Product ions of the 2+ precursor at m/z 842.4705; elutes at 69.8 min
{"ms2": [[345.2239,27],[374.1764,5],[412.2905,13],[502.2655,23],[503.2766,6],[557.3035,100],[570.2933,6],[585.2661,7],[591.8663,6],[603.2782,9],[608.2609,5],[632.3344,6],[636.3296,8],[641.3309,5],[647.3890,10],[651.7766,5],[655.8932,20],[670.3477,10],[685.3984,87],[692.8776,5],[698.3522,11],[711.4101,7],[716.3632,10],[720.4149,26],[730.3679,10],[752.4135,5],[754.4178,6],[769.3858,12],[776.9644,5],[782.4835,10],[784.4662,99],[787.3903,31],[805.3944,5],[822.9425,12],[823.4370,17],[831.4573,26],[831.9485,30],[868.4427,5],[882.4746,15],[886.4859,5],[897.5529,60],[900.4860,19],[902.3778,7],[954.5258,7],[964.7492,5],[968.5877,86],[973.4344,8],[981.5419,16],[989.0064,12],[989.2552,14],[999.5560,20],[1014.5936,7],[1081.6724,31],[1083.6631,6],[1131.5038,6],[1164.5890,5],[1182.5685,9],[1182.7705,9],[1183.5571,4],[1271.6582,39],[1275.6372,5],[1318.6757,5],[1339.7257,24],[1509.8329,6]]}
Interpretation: MLEQTLAIVKPDAVR (good)
PTMs: none | Molecular formula: C74H130N20O22S | Share of listed intensity explained: 64% | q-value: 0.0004
Ions assigned:
y3 345.2239
y5 557.3035
y6 685.3984
y7 784.4662
y8 897.5529
y9 968.5877
y10 1081.6724
y11^2 591.8663
y12^2 655.8932
y13^2 720.4149
b3 374.1764
b5 603.2782
b6 716.3632
b8 900.4860
b9 999.5560
b12 1339.7257
b14 1509.8329
y13-18^2 711.4101
b5-18 585.2661
b6-18 698.3522
b7-18 769.3858
b8-18 882.4746
b9-18 981.5419
internal-AIVK 412.2905

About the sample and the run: The peptides come from proteins digested with trypsin. Spectra were recorded on LTQ Orbitrap Velos using CID fragmentation.